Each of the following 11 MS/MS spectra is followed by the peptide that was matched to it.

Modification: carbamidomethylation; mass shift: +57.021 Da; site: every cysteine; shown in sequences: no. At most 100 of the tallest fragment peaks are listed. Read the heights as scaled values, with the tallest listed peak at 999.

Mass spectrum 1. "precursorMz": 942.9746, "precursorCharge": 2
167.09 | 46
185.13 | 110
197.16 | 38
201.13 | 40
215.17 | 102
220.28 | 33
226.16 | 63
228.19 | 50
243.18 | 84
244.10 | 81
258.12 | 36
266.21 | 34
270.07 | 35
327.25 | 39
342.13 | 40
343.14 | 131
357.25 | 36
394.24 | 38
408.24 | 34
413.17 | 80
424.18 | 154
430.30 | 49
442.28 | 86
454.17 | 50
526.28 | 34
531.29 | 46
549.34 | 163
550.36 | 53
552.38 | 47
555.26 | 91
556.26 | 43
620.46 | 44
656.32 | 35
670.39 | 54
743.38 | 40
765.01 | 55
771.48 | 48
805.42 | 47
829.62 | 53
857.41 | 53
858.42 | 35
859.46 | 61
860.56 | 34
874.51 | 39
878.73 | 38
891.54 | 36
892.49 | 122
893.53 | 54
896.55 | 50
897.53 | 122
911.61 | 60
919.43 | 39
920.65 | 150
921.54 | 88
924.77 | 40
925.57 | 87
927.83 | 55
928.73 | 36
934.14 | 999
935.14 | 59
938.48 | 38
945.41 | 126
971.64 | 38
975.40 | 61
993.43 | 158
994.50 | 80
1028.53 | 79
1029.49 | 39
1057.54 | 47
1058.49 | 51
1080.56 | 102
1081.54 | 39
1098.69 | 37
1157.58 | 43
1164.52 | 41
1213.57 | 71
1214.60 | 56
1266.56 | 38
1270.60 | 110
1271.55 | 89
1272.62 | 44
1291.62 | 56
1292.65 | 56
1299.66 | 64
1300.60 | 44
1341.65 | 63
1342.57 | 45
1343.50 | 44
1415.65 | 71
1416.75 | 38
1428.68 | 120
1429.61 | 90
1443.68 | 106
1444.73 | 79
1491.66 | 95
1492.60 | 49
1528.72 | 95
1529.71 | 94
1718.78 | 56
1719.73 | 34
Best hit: R[Label:13C(6)15N(4)]VQPQWSPPAGTQPCR[Label:13C(6)15N(4)] (confidence 0.99)
Modified residues: a heavy SILAC label on R1 and a heavy SILAC label on R16; Formula: C68[13C]12H125N19[15N]8O23S; Precursor mass error: +1.0 ppm; Share of listed intensity explained: 38%; Bonds covered: 11 of 15
Annotation: 934.14 [prec-H2O(2+)] | 993.43 [y9] | 424.18 [y3-H2O] | 892.49 [b7] | 185.13 [y1] | 1443.68 [b13] | 1080.56 [y10] | 1491.66 [y13] | 442.28 [y3] | 994.50 [y9+i] | 1444.73 [b13+i] | 975.40 [y9-H2O] | 1214.60 [b11] | 1718.78 [y15] | 893.53 [b7+i] | 896.55 [y8] | 1492.60 [y13+i] | 805.42 [b6] | 167.09 [y1-H2O] | 1157.58 [b10] | 1081.54 [y10+i] | 874.51 [b7-H2O] | 394.24 [b3] | 1266.56 [y11] | 266.21 [b2] | 1719.73 [y15+i]

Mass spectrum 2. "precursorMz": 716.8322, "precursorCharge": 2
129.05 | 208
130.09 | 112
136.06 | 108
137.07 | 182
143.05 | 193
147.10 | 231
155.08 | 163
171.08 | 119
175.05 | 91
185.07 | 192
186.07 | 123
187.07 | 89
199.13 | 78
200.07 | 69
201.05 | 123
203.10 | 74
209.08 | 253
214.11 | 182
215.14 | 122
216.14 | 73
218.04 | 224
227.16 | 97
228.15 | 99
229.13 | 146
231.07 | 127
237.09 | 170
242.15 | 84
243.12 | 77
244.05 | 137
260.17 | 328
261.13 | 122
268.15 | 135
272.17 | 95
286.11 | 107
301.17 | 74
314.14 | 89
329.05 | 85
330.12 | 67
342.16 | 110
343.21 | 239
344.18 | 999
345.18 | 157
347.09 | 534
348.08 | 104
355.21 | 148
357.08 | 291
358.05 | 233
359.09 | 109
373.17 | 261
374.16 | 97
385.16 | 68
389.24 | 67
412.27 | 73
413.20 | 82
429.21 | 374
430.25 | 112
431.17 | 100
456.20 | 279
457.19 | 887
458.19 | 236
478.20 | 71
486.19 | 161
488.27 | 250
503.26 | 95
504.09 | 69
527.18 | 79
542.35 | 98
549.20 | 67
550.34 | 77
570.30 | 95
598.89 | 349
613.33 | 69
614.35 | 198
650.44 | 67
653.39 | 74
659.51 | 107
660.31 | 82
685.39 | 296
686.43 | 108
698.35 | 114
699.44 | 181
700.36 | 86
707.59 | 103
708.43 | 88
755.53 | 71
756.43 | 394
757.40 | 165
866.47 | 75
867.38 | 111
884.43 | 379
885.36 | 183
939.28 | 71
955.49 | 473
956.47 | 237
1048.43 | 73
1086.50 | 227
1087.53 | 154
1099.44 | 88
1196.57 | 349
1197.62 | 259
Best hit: CGEMAQAASAAVTR[Label:13C(6)15N(4)] (confidence 0.99)
Modified residues: a heavy SILAC label on R14; Formula: C49[13C]6H95N15[15N]4O21S2; Precursor mass error: +1.7 ppm; Share of listed intensity explained: 29%; Bonds covered: 12 of 13
Annotation: 347.09 [b3] | 955.49 [y10] | 756.43 [y8] | 884.43 [y9] | 685.39 [y7] | 456.20 [y4] | 343.21 [y7(2+)] | 956.47 [y10+i] | 1086.50 [y11] | 218.04 [b2] | 614.35 [y6] | 185.07 [y1] | 885.36 [y9+i] | 757.40 [y8+i] | 1087.53 [y11+i] | 268.15 [y2-H2O] | 686.43 [y7+i] | 286.11 [y2] | 329.05 [b3-H2O] | 527.18 [y5] | 866.47 [y9-H2O] | 1048.43 [b11] | 385.16 [y3] | 549.20 [b5]

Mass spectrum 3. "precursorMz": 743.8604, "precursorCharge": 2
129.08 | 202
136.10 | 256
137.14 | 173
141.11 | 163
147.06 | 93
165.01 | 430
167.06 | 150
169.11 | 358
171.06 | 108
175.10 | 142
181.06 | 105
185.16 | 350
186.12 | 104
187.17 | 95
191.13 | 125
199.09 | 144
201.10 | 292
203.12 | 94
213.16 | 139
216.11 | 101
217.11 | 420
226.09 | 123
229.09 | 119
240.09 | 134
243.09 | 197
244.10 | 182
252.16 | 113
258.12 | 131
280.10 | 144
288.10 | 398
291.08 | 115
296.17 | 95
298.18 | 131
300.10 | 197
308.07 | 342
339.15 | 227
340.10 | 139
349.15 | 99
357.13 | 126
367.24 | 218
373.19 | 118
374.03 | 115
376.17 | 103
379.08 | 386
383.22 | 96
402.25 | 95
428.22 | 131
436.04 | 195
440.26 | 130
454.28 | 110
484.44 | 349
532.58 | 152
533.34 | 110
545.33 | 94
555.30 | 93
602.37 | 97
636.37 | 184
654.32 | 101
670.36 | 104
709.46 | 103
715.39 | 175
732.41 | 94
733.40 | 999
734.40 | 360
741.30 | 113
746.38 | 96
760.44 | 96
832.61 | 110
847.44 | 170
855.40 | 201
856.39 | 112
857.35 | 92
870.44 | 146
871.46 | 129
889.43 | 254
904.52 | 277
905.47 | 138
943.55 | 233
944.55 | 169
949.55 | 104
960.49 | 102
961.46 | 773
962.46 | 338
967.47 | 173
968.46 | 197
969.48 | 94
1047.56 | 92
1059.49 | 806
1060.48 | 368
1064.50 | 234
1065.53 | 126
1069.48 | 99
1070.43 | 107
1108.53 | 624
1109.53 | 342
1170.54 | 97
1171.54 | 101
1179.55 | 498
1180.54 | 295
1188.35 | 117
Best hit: FCAFGGNPPVTGPR[Label:13C(6)15N(4)] (confidence 0.99)
Modified residues: a heavy SILAC label on R14; Formula: C60[13C]6H97N15[15N]4O18S; Precursor mass error: +0.0 ppm; Share of listed intensity explained: 37%; Bonds covered: 11 of 13
Annotation: 733.40 [y7] | 961.46 [y10] | 1108.53 [y11] | 1179.55 [y12] | 379.08 [b3] | 734.40 [y7+i] | 185.16 [y1] | 308.07 [b2] | 1109.53 [y11+i] | 962.46 [y10+i] | 1180.54 [y12+i] | 904.52 [y9] | 339.15 [y3] | 367.24 [y7(2+)] | 636.37 [y6] | 715.39 [y7-H2O] | 847.44 [y8] | 167.06 [y1-H2O] | 280.10 [a2] | 905.47 [y9+i] | 440.26 [y4] | 670.36 [y13(2+)]

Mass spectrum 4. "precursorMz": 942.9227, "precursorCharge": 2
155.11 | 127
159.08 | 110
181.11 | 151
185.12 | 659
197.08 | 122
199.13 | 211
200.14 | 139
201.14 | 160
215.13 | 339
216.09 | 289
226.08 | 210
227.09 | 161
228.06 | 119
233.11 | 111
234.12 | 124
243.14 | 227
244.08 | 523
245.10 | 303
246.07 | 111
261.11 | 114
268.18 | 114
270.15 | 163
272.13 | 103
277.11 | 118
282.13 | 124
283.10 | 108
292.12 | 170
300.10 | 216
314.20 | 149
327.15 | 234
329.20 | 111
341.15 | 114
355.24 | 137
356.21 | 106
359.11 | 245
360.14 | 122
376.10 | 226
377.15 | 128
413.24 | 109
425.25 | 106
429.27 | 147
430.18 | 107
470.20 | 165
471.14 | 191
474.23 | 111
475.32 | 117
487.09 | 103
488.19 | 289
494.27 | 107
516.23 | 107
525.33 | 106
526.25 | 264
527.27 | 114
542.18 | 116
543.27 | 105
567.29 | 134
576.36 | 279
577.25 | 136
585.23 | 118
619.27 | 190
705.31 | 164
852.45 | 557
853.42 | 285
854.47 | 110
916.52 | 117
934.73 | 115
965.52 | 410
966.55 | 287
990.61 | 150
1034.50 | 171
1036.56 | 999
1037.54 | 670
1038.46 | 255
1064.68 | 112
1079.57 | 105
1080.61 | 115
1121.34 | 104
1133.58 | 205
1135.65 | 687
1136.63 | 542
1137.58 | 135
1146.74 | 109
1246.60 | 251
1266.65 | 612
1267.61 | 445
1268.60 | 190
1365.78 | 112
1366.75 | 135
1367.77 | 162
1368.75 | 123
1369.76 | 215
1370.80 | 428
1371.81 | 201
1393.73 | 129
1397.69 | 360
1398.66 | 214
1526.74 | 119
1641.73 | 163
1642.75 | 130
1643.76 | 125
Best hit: NEDEMMVAIFEYIDR[Label:13C(6)15N(4)] (confidence 0.99)
Modified residues: a heavy SILAC label on R15; Formula: C75[13C]6H123N15[15N]4O28S2; Precursor mass error: -0.0 ppm; Share of listed intensity explained: 49%; Bonds covered: 13 of 14
Annotation: 1036.56 [y8] | 1135.65 [y9] | 1037.54 [y8+i] | 185.12 [y1] | 1266.65 [y10] | 852.45 [y6] | 1136.63 [y9+i] | 244.08 [b2] | 1267.61 [y10+i] | 965.52 [y7] | 1397.69 [y11] | 488.19 [b4] | 966.55 [y7+i] | 853.42 [y6+i] | 576.36 [y4] | 359.11 [b3] | 300.10 [y2] | 1398.66 [y11+i] | 226.08 [b2-H2O] | 471.14 [b4-NH3] | 619.27 [b5] | 470.20 [b4-H2O] | 705.31 [y5] | 1641.73 [y13] | 577.25 [y4+i] | 1642.75 [y13+i] | 282.13 [y2-H2O] | 1526.74 [y12] | 341.15 [b3-H2O] | 413.24 [y3]

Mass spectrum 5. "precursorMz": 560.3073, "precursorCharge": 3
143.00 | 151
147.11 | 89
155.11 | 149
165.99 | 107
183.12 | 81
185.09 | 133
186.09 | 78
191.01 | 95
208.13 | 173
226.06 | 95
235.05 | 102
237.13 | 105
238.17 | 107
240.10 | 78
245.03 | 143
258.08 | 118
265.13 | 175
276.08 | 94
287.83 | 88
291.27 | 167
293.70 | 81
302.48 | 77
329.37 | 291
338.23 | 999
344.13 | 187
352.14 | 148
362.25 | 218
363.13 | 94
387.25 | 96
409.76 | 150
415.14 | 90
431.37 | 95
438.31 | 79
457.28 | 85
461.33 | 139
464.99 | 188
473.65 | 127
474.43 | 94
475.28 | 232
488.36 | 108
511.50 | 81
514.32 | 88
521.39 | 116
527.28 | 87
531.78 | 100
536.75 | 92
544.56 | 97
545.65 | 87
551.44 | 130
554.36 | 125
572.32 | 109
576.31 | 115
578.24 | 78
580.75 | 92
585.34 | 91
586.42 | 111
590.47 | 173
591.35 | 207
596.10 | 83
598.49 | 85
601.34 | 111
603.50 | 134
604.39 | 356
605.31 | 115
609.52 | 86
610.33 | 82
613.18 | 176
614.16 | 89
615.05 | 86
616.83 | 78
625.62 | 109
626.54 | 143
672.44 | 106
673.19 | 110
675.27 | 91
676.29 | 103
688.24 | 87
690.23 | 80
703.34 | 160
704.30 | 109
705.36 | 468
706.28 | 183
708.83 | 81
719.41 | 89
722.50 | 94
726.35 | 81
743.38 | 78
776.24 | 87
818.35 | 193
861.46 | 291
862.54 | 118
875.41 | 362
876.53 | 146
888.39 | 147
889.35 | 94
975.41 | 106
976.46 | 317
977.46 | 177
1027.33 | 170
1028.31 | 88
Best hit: R[Label:13C(6)15N(4)]K[Label:13C(6)15N(2)]GDEVDGVDEVAK[Label:13C(6)15N(2)]K[Label:13C(6)15N(2)] (confidence 0.99)
Modified residues: a heavy SILAC label on R1, a heavy SILAC label on K2, a heavy SILAC label on K14 and a heavy SILAC label on K15; Formula: C44[13C]24H117N11[15N]10O26; Precursor mass error: +0.8 ppm; Share of listed intensity explained: 34%; Bonds covered: 10 of 14
Annotation: 705.36 [y6] | 875.41 [b8] | 604.39 [b5] | 976.46 [y9] | 861.46 [y8] | 475.28 [b4] | 362.25 [y3] | 818.35 [b7] | 706.28 [y6+i] | 977.46 [y9+i] | 291.27 [y2] | 703.34 [b6] | 409.76 [b7(2+)] | 155.11 [y1] | 352.14 [b6(2+)] | 876.53 [b8+i] | 461.33 [y4] | 862.54 [y8+i] | 605.31 [b5+i] | 572.32 [y5-H2O] | 238.17 [b4(2+)] | 431.37 [y8(2+)] | 457.28 [b4-H2O] | 438.31 [b8(2+)] | 302.48 [b5(2+)]

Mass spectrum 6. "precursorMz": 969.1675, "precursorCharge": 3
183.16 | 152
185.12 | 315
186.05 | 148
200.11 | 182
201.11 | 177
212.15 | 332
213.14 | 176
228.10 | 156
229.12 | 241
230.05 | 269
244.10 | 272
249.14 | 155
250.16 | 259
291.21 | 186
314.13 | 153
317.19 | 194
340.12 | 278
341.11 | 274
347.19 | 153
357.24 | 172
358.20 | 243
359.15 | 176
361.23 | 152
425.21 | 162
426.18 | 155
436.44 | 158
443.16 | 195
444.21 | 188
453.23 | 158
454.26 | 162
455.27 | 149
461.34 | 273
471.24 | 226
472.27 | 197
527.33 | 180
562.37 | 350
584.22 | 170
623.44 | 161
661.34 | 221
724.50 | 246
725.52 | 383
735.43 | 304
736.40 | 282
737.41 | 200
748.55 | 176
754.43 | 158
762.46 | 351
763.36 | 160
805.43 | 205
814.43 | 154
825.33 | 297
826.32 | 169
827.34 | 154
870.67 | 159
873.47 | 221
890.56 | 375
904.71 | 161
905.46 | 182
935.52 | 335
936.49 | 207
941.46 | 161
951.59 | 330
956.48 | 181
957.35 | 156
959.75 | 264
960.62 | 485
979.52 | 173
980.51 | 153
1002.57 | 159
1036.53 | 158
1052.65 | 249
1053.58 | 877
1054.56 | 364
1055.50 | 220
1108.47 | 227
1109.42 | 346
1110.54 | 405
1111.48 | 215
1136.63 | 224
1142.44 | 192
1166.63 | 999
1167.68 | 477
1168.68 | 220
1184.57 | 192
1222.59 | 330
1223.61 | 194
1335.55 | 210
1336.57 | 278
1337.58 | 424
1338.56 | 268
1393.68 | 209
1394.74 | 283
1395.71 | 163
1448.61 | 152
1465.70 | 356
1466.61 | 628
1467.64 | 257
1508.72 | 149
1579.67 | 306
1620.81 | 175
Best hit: LK[Label:13C(6)15N(2)]EEDMAMNAQQDNILYQTVTGLK[Label:13C(6)15N(2)]K[Label:13C(6)15N(2)] (confidence 0.99)
Modified residues: a heavy SILAC label on K2, a heavy SILAC label on K24 and a heavy SILAC label on K25; Formula: C105[13C]18H205N27[15N]6O42S2; Precursor mass error: +0.7 ppm; Share of listed intensity explained: 25%; Bonds covered: 11 of 24
Annotation: 1166.63 [y10] | 1053.58 [y9] | 1167.68 [y10+i] | 890.56 [y8] | 1054.56 [y9+i] | 762.46 [y7] | 562.37 [y5] | 825.33 [b7] | 461.34 [y4] | 250.16 [b2] | 661.34 [y6] | 873.47 [y8-NH3] | 291.21 [y2] | 956.48 [b8] | 826.32 [b7+i] | 763.36 [y7+i] | 870.67 [b15(2+)] | 1036.53 [y9-NH3] | 361.23 [b3-H2O]

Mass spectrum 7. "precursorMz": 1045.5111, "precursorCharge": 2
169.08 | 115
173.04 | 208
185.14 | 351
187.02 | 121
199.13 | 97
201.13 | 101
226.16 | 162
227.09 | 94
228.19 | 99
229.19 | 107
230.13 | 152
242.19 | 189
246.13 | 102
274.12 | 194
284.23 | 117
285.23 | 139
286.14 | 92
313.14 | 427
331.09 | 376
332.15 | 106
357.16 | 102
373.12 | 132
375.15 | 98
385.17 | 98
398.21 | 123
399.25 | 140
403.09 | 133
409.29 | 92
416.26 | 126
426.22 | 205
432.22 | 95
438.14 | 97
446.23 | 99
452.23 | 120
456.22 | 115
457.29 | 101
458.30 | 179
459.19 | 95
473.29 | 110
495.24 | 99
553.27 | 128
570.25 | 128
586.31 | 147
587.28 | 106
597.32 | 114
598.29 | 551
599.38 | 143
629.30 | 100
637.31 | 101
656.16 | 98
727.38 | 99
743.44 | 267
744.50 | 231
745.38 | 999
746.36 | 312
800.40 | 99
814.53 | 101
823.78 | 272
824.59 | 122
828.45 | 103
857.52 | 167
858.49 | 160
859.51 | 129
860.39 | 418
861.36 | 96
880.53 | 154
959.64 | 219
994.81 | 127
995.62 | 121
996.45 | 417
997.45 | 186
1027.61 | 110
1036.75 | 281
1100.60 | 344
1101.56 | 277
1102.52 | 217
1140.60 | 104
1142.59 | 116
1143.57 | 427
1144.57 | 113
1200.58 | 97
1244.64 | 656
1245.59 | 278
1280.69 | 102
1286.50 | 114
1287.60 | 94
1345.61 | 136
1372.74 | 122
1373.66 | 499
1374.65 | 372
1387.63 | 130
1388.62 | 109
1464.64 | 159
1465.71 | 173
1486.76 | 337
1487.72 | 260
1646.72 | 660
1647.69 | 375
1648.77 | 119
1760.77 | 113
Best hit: TAGTICLETFK[Label:13C(6)15N(2)]DFPQMGR[Label:13C(6)15N(4)] (confidence 0.99)
Modified residues: a heavy SILAC label on K11 and a heavy SILAC label on R18; Formula: C78[13C]12H142N18[15N]6O28S2; Precursor mass error: -0.7 ppm; Share of listed intensity explained: 55%; Bonds covered: 15 of 17
Annotation: 745.38 [y6] | 1646.72 [y13] | 1244.64 [y10] | 598.29 [y5] | 1373.66 [y11] | 313.14 [b4-H2O] | 1143.57 [y9] | 860.39 [y7] | 996.45 [y8] | 331.09 [b4] | 1647.69 [y13+i] | 1374.65 [y11+i] | 185.14 [y1] | 1486.76 [y12] | 746.36 [y6+i] | 1036.75 [prec-H2O(2+)] | 1245.59 [y10+i] | 1487.72 [y12+i] | 959.64 [y16(2+)] | 173.04 [b2] | 426.22 [b5-H2O] | 242.19 [y2] | 997.45 [y8+i] | 880.53 [y14(2+)] | 230.13 [b3] | 586.31 [b6-H2O] | 599.38 [y5+i] | 1345.61 [b12] | 373.12 [y3] | 416.26 [a5] | 1144.57 [y9+i] | 828.45 [b8-H2O] | 727.38 [y6-H2O] | 861.36 [y7+i]

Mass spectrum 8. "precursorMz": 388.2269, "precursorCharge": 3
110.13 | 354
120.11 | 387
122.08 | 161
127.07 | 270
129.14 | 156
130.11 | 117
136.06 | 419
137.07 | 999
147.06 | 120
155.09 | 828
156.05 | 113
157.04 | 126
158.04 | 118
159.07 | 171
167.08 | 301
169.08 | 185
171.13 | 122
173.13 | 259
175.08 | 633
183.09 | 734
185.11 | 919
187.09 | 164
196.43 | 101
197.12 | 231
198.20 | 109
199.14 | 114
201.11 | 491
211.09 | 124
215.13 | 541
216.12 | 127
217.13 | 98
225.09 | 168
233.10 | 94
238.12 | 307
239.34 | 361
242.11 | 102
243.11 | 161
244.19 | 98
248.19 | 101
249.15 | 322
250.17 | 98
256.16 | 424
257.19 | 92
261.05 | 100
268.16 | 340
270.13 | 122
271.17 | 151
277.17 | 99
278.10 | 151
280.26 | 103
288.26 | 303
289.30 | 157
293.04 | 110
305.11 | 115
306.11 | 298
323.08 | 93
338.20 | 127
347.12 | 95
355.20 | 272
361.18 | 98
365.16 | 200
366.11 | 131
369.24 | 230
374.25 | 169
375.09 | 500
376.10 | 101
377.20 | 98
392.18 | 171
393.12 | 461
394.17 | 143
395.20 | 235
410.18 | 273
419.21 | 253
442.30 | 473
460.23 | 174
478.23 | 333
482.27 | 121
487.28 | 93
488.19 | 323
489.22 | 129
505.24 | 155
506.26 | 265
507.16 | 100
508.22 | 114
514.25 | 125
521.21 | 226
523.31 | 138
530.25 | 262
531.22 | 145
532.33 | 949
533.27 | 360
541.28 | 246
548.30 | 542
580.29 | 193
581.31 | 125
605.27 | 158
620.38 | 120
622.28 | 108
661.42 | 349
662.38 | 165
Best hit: QGHSIVVSSLK[Label:13C(6)15N(2)] (confidence 0.99)
Modified residues: a heavy SILAC label on K11; Formula: C44[13C]6H87N13[15N]2O16; Precursor mass error: -0.7 ppm; Share of listed intensity explained: 18%; Bonds covered: 8 of 10
Annotation: 137.07 [y1-H2O] | 155.09 [y1] | 442.30 [y4] | 110.13 [immonium H] | 268.16 [y2] | 410.18 [b4] | 355.20 [y3] | 541.28 [y5] | 271.17 [y5(2+)] | 523.31 [b5] | 622.28 [b6] | 361.18 [b7(2+)] | 323.08 [b3]

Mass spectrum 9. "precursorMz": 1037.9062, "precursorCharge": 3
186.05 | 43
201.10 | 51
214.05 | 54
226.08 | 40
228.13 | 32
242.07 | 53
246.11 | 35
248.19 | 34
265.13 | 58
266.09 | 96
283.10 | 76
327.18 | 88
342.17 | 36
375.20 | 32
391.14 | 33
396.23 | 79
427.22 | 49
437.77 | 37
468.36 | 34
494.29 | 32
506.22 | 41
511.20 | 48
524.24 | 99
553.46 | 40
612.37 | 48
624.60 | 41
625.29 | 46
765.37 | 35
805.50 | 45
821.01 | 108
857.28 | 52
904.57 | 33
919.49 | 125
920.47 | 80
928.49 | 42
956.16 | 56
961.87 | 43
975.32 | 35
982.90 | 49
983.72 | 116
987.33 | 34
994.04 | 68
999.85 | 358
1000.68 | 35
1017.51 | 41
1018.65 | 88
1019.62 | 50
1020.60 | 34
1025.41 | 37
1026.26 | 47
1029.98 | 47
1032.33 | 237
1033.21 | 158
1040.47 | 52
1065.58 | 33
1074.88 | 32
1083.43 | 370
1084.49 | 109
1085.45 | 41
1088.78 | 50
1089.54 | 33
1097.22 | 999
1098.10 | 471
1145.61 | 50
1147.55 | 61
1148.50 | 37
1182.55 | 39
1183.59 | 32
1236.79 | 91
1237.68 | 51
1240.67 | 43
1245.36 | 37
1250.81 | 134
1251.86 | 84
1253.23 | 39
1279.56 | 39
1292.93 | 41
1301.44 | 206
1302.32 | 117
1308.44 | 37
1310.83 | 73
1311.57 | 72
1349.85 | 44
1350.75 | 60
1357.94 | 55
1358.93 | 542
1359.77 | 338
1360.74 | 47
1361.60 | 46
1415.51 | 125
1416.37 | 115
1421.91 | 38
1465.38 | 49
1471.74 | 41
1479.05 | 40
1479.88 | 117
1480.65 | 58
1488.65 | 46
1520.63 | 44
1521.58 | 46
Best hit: DLPR[Label:13C(6)15N(4)]PSEVNETILR[Label:13C(6)15N(4)]PLNVEPPLTDLQK[Label:13C(6)15N(2)] (confidence 0.99)
Modified residues: a heavy SILAC label on R4, a heavy SILAC label on R14 and a heavy SILAC label on K27; Formula: C118[13C]18H227N27[15N]10O44; Precursor mass error: -0.1 ppm; Share of listed intensity explained: 39%; Bonds covered: 10 of 26
Annotation: 1097.22 [b19(2+)] | 1358.93 [b24(2+)] | 999.85 [y26(3+)] | 1301.44 [b23(2+)] | 1250.81 [b22(2+)] | 1415.51 [b25(2+)] | 919.49 [y8] | 821.01 [b14(2+)] | 266.09 [y2-NH3] | 1018.65 [b9] | 920.47 [y8+i] | 396.23 [y3] | 283.10 [y2] | 1310.83 [y23(2+)] | 201.10 [a2] | 1019.62 [b9+i] | 511.20 [y4] | 612.37 [y5] | 1471.74 [y13] | 904.57 [b8] | 494.29 [y4-NH3]

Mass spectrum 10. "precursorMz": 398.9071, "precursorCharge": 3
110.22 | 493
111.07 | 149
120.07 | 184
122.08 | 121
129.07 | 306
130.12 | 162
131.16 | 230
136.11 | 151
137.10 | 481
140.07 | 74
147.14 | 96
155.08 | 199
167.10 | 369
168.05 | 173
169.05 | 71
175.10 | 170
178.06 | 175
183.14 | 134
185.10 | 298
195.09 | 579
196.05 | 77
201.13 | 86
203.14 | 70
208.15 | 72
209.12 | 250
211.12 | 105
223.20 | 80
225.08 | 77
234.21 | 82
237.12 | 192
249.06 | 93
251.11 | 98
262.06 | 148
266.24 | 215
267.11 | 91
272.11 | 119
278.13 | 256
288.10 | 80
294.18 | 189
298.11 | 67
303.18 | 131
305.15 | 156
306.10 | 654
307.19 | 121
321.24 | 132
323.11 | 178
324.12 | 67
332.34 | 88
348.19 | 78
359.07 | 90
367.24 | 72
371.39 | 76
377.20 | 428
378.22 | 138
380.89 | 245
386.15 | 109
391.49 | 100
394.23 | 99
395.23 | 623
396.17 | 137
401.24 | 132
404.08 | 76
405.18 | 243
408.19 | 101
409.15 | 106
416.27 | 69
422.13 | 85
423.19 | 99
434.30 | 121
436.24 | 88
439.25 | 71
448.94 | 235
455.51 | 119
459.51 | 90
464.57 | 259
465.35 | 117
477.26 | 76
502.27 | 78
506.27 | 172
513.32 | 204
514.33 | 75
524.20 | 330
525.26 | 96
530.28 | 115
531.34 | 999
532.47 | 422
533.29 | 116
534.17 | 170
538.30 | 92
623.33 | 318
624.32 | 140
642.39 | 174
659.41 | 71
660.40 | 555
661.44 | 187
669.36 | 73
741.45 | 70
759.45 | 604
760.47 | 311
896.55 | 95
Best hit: LQGHVEPLR[Label:13C(6)15N(4)]K[Label:13C(6)15N(2)] (confidence 0.99)
Modified residues: a heavy SILAC label on R9 and a heavy SILAC label on K10; Formula: C40[13C]12H89N11[15N]6O14; Precursor mass error: -0.4 ppm; Share of listed intensity explained: 31%; Bonds covered: 8 of 9
Annotation: 531.34 [y4] | 759.45 [y6] | 660.40 [y5] | 110.22 [immonium H] | 137.10 [y1-H2O] | 532.47 [y4+i] | 760.47 [y6+i] | 448.94 [y7(2+)] | 513.32 [y4-H2O] | 155.08 [y1] | 661.44 [y5+i] | 321.24 [y2] | 303.18 [y2-H2O] | 434.30 [y3] | 896.55 [y7] | 436.24 [b4] | 225.08 [b2-NH3] | 371.39 [y6-H2O(2+)] | 477.26 [y8(2+)] | 741.45 [y6-H2O] | 416.27 [y3-H2O]

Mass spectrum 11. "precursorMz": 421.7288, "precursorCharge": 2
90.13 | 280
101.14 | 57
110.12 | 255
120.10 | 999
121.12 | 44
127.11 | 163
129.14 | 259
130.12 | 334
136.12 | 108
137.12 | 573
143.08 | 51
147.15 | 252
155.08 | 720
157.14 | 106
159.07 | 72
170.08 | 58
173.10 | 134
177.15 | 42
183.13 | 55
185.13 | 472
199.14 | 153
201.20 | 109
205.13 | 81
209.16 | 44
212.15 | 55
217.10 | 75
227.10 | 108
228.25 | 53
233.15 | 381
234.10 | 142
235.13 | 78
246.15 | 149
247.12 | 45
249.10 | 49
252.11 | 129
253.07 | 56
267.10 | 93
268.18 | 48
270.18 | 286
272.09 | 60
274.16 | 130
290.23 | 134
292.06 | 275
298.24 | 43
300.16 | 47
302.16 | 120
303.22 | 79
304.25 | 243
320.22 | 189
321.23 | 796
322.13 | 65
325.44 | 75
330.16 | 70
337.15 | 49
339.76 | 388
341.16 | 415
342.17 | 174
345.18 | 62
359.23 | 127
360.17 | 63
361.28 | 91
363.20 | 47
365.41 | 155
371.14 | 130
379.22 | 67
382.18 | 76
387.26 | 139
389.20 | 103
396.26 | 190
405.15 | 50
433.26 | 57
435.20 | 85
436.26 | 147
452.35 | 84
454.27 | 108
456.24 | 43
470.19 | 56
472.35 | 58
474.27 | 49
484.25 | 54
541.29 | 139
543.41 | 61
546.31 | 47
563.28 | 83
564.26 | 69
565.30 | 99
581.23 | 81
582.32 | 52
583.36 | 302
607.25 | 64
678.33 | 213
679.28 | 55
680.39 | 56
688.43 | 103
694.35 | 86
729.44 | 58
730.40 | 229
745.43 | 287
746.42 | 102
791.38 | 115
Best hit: PGFSIADK[Label:13C(6)15N(2)] (confidence 0.99)
Modified residues: a heavy SILAC label on K8; Formula: C32[13C]6H59N7[15N]2O12; Precursor mass error: +0.6 ppm; Share of listed intensity explained: 32%; Bonds covered: 6 of 7
Annotation: 120.10 [immonium F] | 155.08 [y1 or b2] | 137.12 [y1-H2O or b2-H2O] | 341.16 [y3] | 745.43 [y7] | 270.18 [y2] | 127.11 [a2] | 436.26 [y4-H2O] | 541.29 [y5] | 371.14 [b4-H2O] | 274.16 [a3] | 252.11 [y2-H2O] | 302.16 [b3] | 454.27 [y4] | 688.43 [y6] | 389.20 [b4] | 746.42 [y7+i] | 484.25 [b5-H2O] | 474.27 [a5]

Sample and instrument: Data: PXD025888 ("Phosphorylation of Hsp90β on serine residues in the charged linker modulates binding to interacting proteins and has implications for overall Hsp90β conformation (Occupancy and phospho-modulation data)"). Species: Homo sapiens. These spectra were measured on Orbitrap Fusion. Fragment tolerance: 0.5 m/z.